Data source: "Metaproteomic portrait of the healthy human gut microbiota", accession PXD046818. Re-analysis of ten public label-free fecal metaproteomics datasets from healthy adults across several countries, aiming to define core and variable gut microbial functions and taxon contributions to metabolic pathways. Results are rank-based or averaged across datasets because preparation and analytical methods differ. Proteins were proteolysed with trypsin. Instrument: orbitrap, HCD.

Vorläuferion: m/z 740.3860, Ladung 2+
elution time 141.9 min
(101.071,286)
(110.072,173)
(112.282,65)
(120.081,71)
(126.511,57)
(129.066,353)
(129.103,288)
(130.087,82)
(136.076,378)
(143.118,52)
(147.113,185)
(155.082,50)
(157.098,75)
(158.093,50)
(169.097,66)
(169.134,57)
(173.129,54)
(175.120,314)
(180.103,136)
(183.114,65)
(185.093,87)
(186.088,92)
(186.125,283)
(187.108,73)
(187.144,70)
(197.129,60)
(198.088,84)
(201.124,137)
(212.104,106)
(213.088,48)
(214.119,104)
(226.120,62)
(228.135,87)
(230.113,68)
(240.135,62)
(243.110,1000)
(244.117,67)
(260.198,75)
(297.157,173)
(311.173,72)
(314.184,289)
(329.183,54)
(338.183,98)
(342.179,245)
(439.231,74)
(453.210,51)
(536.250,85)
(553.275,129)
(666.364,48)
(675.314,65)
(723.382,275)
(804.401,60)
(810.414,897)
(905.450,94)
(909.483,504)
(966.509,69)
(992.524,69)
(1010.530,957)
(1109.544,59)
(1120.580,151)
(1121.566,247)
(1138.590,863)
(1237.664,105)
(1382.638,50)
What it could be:
- GANVQTVSGLNTYR [99%]
Mods: none
Molecular formula: C62H102N20O22
Calculated mass: 1478.7478 Da
Observed mass: 1478.757 Da
Specificity: one end was not made by the enzyme
Order taken from the database: G1-A2
Peak identities: 243.110: b3; 1010.530: y9; 810.414: y7; 1138.590: y10; 909.483: y8; 136.076: imm Y; 129.066: b2; 175.120: y1; 314.184: a4; 101.071: a2; 186.125: internal-NV-CO; 723.382: y6; 1121.566: y10-NH3; 342.179: b4; 1120.580: y10-H2O; 201.124: internal-TV; 553.275: y4; 212.104: internal-QT-H2O; 1237.664: y11; 214.119: internal-NV; 338.183: y2; 186.088: internal-AN; 228.135: internal-VQ; 536.250: y4-NH3; 439.231: y3; 187.108: internal-VS; 311.173: internal-VQT-H2O; 992.524: y9-H2O; 230.113: internal-QT; 169.097: internal-VS-H2O; 183.114: internal-TV-H2O; 173.129: internal-TV-CO; 329.183: internal-VQT; 453.210: b5-NH3; 158.093: y1-NH3; 666.364: y5